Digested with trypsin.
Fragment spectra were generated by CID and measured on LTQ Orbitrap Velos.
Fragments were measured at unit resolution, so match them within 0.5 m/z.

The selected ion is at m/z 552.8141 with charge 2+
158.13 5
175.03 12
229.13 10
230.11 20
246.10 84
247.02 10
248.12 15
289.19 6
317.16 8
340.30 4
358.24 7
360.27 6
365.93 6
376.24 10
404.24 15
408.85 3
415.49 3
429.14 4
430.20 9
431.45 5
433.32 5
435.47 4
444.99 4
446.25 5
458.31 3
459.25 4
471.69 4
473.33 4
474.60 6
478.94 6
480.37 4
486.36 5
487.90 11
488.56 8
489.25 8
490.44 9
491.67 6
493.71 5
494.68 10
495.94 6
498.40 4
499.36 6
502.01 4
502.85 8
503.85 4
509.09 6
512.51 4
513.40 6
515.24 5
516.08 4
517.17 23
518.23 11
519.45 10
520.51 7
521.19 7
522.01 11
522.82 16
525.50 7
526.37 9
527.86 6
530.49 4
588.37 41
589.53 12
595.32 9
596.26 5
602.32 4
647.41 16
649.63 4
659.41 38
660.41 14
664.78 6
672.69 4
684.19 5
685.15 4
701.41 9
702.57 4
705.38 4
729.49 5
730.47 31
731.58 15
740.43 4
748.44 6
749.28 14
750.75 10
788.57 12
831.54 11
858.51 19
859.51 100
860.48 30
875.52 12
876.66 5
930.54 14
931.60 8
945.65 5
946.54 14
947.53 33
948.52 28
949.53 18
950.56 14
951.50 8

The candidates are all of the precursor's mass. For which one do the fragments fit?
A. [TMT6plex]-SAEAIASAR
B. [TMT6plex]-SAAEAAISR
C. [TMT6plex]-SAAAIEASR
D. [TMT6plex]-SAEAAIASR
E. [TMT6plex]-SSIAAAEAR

E

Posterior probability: 99%
Ion assignments: 158.13: y1-NH3, 175.03: y1, 229.13: y2-NH3, 246.10: y2, 289.19: a1, 317.16: b1, 358.24: y3-NH3, 376.24: a2, 404.24: b2, 446.25: y4, 489.25: a3, 517.17: y5 or b3, 588.37: y6, 589.53: y6 iso1, 659.41: b5, 660.41: b5 iso1, 701.41: y7, 702.57: y7 iso1, 730.47: b6, 731.58: b6 iso1, 788.57: y8, 831.54: a7, 859.51: b7, 860.48: b7 iso1, 930.54: b8, 931.60: b8 iso1